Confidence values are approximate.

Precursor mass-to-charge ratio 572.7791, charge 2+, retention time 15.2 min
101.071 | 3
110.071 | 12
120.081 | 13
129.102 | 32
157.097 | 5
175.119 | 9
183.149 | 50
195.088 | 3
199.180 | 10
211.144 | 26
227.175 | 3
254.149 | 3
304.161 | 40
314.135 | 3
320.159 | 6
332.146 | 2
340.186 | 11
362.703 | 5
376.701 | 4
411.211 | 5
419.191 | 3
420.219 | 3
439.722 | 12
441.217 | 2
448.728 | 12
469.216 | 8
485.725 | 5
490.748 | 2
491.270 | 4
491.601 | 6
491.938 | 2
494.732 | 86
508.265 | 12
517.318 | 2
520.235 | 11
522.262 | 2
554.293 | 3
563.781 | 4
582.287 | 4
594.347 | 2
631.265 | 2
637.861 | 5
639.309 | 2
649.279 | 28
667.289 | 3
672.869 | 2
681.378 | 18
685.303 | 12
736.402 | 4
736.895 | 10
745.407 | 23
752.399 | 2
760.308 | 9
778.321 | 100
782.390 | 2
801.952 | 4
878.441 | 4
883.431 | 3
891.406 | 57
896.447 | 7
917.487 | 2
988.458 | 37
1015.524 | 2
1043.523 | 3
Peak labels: 175.119 y1 | 304.161 y2 | 419.191 y3 | 520.235 y4 | 649.279 y5 | 778.321 y6 | 891.406 y7 | 988.458 y8 | 494.732 y8^2 | 157.097 b2 | 254.149 b3 | 631.265 y5-H2O | 760.308 y6-H2O | 485.725 y8-H2O^2 | 129.102 a2 | 183.149 PL-CO internal | 211.144 PL internal | 340.186 PLE internal | 685.303 PLEETD internal
Peptide: GVPLEETDER
Probability correct: 0.99
PTMs: none
Calculated monoisotopic mass: 1143.5408 Da
Error: +2.5 ppm
Intensity explained: 68%
Cleavages seen: 8 of 9
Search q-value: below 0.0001
Protein: oligopeptidase A (Amuc_2167, B2UPU6)
Residues: 589-598
Organism: Akkermansia muciniphila
Neutral mass: 1143.544 Da
Order not shown by the fragments: G1-V2

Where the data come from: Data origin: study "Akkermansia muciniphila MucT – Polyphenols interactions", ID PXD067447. Organism of origin: Akkermansia muciniphila ATCC BAA-835. Recorded for this sample: strain: MucT (ATCC BAA-835); material: cells; medium: basal medium; treatment: vehicle control; time: 21 h. The digestion used trypsin. Spectra were recorded on Orbitrap Exploris 480 using HCD fragmentation.